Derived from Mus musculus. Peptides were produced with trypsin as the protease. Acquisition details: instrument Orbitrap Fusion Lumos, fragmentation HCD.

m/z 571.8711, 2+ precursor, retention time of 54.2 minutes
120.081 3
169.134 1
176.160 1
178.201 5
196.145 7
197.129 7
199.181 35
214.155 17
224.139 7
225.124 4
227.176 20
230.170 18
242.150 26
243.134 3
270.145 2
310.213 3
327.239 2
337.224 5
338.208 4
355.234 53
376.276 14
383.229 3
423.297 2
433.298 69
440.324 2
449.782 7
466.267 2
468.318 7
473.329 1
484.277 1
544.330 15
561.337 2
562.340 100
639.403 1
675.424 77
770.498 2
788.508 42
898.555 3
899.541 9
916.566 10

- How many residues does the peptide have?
  Length: 8 residues.

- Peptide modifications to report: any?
  Yes, record a TMT 6/10/11-plex tag on K8.

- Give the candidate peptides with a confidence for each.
  IIQLIEGK[TMT6plex], 99%

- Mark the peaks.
  y1: 376.276
y2: 433.298
y3: 562.340
y4: 675.424
y5: 788.508
y6: 916.566
b2: 227.176
b3: 355.234
b4: 468.318
y3-18: 544.330
y5-18: 770.498
y6-18: 898.555
y6-17: 899.541
y6-18^2: 449.782
b3-18: 337.224
b3-17: 338.208
a2: 199.181
a3: 327.239
a4: 440.324
int(IQ-28): 214.155
int(IE-18): 225.124
int(IQ): 242.150
int(IE): 243.134
int(QLIE): 484.277
whole tag: 230.170